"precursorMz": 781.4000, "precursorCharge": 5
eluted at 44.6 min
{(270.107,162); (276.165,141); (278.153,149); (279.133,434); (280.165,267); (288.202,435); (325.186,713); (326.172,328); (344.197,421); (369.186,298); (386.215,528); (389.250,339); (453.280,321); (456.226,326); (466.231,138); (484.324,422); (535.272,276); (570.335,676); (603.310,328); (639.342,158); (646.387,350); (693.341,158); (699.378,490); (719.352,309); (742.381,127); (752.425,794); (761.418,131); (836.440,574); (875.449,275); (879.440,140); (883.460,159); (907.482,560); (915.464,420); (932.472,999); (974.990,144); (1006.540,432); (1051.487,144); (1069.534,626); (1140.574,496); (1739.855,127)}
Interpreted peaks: 325.186 = int(PNL), 344.197 = int(PVF), 453.280 = int(IKPN), 456.226 = int(PNLM), 535.272 = y10²⁺, 570.335 = y5-NH3, 639.342 = b6, 752.425 = b7, 761.418 = y7, 875.449 = y8, 883.460 = b8, 915.464 = y9-NH3, 932.472 = y9, 974.990 = y19²⁺, 1069.534 = y10, 1140.574 = y11
Best match: DAIKPNLMQTLEGTPVFVHAGPFAN(deam)IAHGNSSIIADR, 0.55; else DAIKPNLMQ(deam)TLEGTPVFVHAGPFANIAHGNSSIIADR, 0.20; else DAIKPNLMQTLEGTPVFVHAGPFANIAHGNSSIIADR with an M+1 precursor, 0.10
Protein's organism: Homo sapiens
Precursor neutral mass: 3901.964 Da

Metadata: Organism(s): Homo sapiens. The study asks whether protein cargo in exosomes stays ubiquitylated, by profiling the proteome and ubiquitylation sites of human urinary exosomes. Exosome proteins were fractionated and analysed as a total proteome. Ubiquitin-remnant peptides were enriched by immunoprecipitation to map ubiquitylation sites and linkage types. The digestion used trypsin. Fragmentation = HCD.